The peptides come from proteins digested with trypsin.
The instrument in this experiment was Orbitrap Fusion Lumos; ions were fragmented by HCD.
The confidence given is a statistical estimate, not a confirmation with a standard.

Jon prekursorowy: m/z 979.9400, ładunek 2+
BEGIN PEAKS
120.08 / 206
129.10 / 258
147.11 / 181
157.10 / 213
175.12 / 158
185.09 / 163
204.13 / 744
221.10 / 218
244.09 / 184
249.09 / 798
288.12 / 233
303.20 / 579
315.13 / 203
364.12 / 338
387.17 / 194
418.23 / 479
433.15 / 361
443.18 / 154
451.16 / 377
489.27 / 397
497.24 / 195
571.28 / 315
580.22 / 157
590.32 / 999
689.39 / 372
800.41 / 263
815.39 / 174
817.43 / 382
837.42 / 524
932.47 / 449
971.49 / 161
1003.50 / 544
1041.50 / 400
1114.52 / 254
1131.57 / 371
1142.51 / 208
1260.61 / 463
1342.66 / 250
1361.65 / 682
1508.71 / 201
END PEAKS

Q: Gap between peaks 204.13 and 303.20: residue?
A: Gap 99.07: valine (V), residue mass 99.07.

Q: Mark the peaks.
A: 147.11: y1 +K, 204.13: y2 +G, 303.20: y3 +V, 418.23: y4 +D, 489.27: y5 +A, 590.32: y6 +T, 689.39: y7 +V, 817.43: y8 +Q, 932.47: y9 +D, 1003.50: y10 +A, 1131.57: y11 +Q, 1260.61: y12 +E, 1361.65: y13 +T, 1508.71: y14 +F, 249.09: b2 +M[Oxidation]T, 364.12: b3 +D, 451.16: b4 +S, 129.10: y1-H2O, 800.41: y8-NH3, 1114.52: y11-NH3, 185.09: b2-CH4SO, 221.10: a2, 157.10: int(VG), 244.09: int(DQ), 288.12: int(TAD), 315.13: int(QAD), 120.08: F immonium

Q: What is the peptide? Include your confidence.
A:
1. M[Oxidation]TDSFTEQADQVTADVGK (99%)

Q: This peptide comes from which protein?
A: Dihydropteridine reductase (Qdpr, Q8BVI4), residues 53 to 70.

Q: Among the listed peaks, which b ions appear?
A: b2, b3 and b4.